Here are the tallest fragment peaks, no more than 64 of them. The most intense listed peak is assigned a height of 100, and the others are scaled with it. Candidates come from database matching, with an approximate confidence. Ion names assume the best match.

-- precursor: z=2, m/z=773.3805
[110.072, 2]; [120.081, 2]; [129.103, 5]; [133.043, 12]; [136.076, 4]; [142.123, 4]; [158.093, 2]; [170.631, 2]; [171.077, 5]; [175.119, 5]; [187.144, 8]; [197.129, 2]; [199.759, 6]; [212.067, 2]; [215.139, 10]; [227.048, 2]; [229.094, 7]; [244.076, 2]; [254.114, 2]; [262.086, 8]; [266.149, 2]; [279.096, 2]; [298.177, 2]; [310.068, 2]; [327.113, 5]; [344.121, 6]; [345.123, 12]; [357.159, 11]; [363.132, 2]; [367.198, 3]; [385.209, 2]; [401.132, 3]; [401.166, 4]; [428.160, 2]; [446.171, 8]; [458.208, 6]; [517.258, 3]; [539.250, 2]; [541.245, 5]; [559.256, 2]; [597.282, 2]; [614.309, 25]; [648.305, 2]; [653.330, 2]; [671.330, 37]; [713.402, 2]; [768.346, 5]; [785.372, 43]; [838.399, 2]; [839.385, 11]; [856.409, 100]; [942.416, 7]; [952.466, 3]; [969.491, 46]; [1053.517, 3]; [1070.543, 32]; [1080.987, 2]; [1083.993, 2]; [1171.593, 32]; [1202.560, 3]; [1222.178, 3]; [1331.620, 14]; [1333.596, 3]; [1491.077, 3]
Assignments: {"133.043": "imm(C(cam))", "158.093": "y1-NH3", "175.119": "y1", "187.144": "a2", "197.129": "b2-H2O", "215.139": "b2", "244.076": "int TC[Carbamidomethyl]-H2O", "262.086": "int TC[Carbamidomethyl]", "345.123": "int TC[Carbamidomethyl]T-H2O", "357.159": "b3-H2O", "363.132": "int TC[Carbamidomethyl]T", "458.208": "b4-H2O", "517.258": "y4", "559.256": "b5-H2O", "597.282": "y5-NH3", "614.309": "y5", "671.330": "y6", "768.346": "y7-NH3", "785.372": "y7", "839.385": "y8-NH3", "856.409": "y8", "952.466": "y9-NH3", "969.491": "y9", "1053.517": "y10-NH3", "1070.543": "y10", "1171.593": "y11", "1331.620": "y12"}
Peptide candidates: {"LTC[Carbamidomethyl]TTIANGPPNMR": "near certain, 99%"}
PTMs: carbamidomethylation on C3
Elemental formula: C63H108N20O21S2
Error: +1.6 ppm
Cleavages seen: 10 of 13
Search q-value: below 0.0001
Protein match: Ig-like domain-containing protein (A0A5K4FAN4)
Residues: 515-528
Protein's organism: Schistosoma mansoni
Measured neutral mass: 1544.746 Da
Order not shown by the fragments: L1-T2, P11-M13

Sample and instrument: The sample analysed here came from Schistosoma mansoni. Sample conditions: material: esophageal fragment; time: adult, 45 days after mouse infection. Protein cleavage by trypsin.